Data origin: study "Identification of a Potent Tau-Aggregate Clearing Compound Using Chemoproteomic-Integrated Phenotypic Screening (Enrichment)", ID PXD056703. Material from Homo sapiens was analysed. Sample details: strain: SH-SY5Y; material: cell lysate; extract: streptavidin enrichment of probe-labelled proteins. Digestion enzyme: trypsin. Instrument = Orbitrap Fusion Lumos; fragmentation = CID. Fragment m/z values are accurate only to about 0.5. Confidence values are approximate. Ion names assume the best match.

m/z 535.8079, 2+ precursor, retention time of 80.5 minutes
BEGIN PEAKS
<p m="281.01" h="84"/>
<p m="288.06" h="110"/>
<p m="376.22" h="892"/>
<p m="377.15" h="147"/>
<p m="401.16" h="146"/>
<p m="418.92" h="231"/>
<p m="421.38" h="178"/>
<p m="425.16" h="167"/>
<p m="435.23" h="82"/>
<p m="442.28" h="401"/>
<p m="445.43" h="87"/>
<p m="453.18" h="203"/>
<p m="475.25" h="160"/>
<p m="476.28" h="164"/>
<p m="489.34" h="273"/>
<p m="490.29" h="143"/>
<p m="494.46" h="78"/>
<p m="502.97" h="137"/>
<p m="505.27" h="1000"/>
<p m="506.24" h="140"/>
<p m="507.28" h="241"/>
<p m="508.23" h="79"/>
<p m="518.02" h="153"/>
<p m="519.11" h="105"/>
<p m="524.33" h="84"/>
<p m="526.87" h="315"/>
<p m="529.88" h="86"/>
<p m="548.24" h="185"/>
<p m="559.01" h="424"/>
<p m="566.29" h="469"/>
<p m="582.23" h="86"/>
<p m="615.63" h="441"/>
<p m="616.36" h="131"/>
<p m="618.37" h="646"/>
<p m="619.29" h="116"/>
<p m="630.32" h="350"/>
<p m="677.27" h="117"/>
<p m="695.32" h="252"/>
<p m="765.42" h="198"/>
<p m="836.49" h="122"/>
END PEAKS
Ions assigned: 376.22 y1 | 505.27 y2 | 618.37 y3 | 765.42 y4 | 836.49 y5 | 418.92 y5^2 | 453.18 b4 | 566.29 b5 | 695.32 b6 | 288.06 b3-18 | 435.23 b4-18 | 548.24 b5-18 | 677.27 b6-18 | 425.16 a4 | 526.87 prec-18^2 | 377.15 y1 isotope | 506.24 y2 isotope | 619.29 y3 isotope
Matches:
1) FSAFLEK[+229.1629], probability 0.99
Modifications: a TMT 6/10/11-plex tag on K7; Chemical formula: C49[13C]4H80N9[15N]O13; Calculated monoisotopic mass: 1069.6011 Da; Explained intensity: 57%; Source protein: Glycogen phosphorylase, brain form (PYGB, P11216); Position in protein: 546-552; Protein's organism: Homo sapiens; Observed mass: 1069.601 Da